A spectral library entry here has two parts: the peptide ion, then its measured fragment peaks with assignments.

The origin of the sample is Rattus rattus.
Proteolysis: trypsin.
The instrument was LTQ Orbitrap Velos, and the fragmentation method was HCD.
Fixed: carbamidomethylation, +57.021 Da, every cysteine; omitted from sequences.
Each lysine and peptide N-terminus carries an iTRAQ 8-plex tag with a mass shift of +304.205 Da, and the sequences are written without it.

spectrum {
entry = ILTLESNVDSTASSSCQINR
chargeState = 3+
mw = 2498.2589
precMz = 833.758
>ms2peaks
102.055 10 E immonium
141.094 9
143.101 9
145.108 8
157.062 9
158.093 8 y1-17
171.077 12
175.120 26 y1
202.083 19 SN internal
215.140 10 LT internal
243.134 9 LE internal
268.094 9
272.136 13 y2-17
289.098 16 CQ internal
289.163 19 y2
305.210 19 whole tag
307.711 9
313.116 8
364.255 11
390.299 15 a1
402.249 9 y3
418.296 100 b1
445.120 11
503.385 8 a2
530.310 12 y4
531.379 53 b2
588.402 7
614.418 54 b3-18
632.428 50 b3
690.337 10 y5
727.502 16 b4-18
745.512 27 b4
777.370 17 y6
864.400 19 y7
874.555 27 b5
943.575 12 b6-18
951.435 33 y8
961.588 10 b6
1022.469 18 y9
1075.631 17 b7
}
Estimated confidence: 99%